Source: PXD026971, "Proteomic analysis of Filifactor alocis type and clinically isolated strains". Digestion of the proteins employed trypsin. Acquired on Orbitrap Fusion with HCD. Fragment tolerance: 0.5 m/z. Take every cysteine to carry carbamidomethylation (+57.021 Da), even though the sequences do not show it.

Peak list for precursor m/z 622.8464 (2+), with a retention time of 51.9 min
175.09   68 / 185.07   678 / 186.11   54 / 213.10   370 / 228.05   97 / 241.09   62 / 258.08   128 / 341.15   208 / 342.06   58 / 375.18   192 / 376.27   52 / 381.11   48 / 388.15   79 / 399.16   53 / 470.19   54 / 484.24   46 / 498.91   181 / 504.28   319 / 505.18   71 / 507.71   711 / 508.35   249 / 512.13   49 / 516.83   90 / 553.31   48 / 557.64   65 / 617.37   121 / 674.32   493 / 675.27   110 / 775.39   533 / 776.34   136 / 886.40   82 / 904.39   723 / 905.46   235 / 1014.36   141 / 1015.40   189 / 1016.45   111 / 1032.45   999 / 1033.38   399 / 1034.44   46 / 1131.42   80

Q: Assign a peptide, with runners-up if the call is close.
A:
- IVQETGIESLR 99%

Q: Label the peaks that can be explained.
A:
175.09 → y1
185.07 → a2
213.10 → b2
341.15 → b3
375.18 → y3
376.27 → y3 M+1
388.15 → y7++
470.19 → b4
504.28 → y4
505.18 → y4 M+1
507.71 → y9-H2O++
516.83 → y9++
553.31 → b5-H2O
617.37 → y5
674.32 → y6
675.27 → y6 M+1
775.39 → y7
776.34 → y7 M+1
886.40 → y8-H2O
904.39 → y8
905.46 → y8 M+1
1015.40 → y9-NH3
1016.45 → y9-NH3 M+1
1032.45 → y9
1033.38 → y9 M+1
1131.42 → y10

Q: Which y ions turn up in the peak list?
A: y1, y3, y4, y5, y6, y7, y8, y9 and y10.

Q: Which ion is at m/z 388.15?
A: At m/z 388.15 the ion is y7++, which denotes the last 7 residues (TGIESLR), charge 2+.